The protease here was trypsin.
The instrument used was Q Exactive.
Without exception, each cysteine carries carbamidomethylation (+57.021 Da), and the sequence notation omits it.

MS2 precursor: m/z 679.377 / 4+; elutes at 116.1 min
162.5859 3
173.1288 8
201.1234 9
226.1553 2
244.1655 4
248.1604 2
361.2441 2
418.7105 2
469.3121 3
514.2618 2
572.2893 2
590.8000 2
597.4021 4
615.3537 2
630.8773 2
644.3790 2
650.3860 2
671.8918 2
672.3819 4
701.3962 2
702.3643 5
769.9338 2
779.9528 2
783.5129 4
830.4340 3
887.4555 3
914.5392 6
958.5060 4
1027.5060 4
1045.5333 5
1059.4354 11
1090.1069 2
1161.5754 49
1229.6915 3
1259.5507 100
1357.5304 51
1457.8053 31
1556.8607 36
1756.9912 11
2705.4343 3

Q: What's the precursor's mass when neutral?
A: 2713.479 Da = 4 × (m/z − 1.00728).

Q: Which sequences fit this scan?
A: KPASFLGEGASLVDLDSLMSVKPKPK
Estimated confidence: 99%

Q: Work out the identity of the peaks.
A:
226.1553,b2
244.1655,y2
469.3121,y4
514.2618,b5-NH3
597.4021,y5
615.3537,y11++
644.3790,b6
671.8918,y12++
701.3962,b7
769.9338,y14-H2O++
783.5129,y7
830.4340,b8
887.4555,b9
914.5392,y8
958.5060,b10
1027.5060,b11-H2O
1045.5333,b11
1229.6915,y11
1457.8053,y13
1556.8607,y14
1756.9912,y16

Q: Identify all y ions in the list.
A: y2, y4, y5, y7, y8, y11, y12, y13, y14 and y16.

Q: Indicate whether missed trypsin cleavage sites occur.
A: None were missed.

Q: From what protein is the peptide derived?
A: Epsin-1 isoform X1 (epn1b, A0A6P6RJK0, Carassius auratus), residues 462 to 487.

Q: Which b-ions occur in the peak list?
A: b2, b6, b7, b8, b9, b10 and b11.